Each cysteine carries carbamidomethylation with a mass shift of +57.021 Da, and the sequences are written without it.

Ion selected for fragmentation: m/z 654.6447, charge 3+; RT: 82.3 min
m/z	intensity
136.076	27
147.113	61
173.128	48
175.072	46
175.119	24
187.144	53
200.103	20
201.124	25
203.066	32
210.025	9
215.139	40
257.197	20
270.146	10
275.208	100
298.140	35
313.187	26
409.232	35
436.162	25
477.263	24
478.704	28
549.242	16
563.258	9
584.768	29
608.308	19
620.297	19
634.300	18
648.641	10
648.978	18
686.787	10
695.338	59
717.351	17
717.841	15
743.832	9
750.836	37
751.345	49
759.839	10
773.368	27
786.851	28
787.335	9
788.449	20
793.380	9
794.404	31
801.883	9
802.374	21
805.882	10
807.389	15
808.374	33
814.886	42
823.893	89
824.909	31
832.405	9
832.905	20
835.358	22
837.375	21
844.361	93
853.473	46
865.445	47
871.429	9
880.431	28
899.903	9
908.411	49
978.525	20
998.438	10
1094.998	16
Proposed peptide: DSITTWEILAVSMSDKK + a calcium ion in place of two protons (+37.947 Da) (site open)
Probability: 0.90
From protein: Complement C3 (C3, P01024)
Position in protein: 797-813
Peak annotations: y1+ at 147.113, int(SI-CO) at 173.128, a2+ at 175.072, int(IT-CO) at 187.144, int(SI) at 201.124, b2+ at 203.066, int(IT) at 215.139, y2-H2O+ at 257.197, y2+ at 275.208, b3-H2O+ at 298.140, y4+ at 477.263, y5+ at 608.308, precursor-H2O+++ at 648.641, precursor-H2O+++ M+1 at 648.978, y6+ at 695.338, y13++ at 773.368, y7+ at 794.404, y14-H2O++ at 814.886, y14++ at 823.893, y8+ at 865.445, y15-H2O++ at 871.429, y15++ at 880.431, b16-NH3++ at 899.903, b16++ at 908.411, y9+ at 978.525

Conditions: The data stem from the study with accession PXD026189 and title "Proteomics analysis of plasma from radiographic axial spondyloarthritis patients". The sample derives from Homo sapiens. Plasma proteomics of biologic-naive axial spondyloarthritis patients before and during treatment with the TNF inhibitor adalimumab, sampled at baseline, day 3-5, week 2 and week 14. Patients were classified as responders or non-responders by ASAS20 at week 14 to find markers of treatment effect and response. Experimental condition: material: depleted plasma; time: baseline; treatment: none (pre-treatment); clinical group: axial spondyloarthritis, non-responder. Proteolysis: trypsin. Measured on Q Exactive HF.